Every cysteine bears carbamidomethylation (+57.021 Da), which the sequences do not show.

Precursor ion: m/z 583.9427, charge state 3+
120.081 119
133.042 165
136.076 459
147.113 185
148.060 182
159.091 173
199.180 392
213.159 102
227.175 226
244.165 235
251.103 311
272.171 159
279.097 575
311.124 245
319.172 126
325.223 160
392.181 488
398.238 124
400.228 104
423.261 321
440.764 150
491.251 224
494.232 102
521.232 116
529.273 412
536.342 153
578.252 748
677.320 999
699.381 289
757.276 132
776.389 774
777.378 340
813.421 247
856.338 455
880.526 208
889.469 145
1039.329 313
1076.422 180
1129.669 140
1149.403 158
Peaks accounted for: y_2 = 272.171; y_3 = 400.228; y_4 = 529.273; y_6 = 699.381; y_7 = 813.421; b_6 = 777.378; C(cam) immonium = 133.042; W immonium = 159.091
First choice: WPHEQVCNGLEQPR, 0.90
Formula: C75H112N24O23S | Calculated mass: 1748.8053 Da | Intensity explained: 17% | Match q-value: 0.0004 | Protein match: Amyloid-beta A4 precursor protein-binding family A member 2 (APBA2, Q99767) | Organism: Homo sapiens

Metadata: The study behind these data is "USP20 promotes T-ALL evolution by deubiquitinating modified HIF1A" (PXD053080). Sample: Homo sapiens. Sample details: material: cell lysate immunoprecipitate; genotype: USP20-Flag overexpression; treatment: anti-Flag (USP20-Flag) pull-down. Digestion was done with trypsin. MS used: Orbitrap Exploris 480. Peaks come from MaxQuant's processed lists, in which most multiply charged fragments are given as 1+.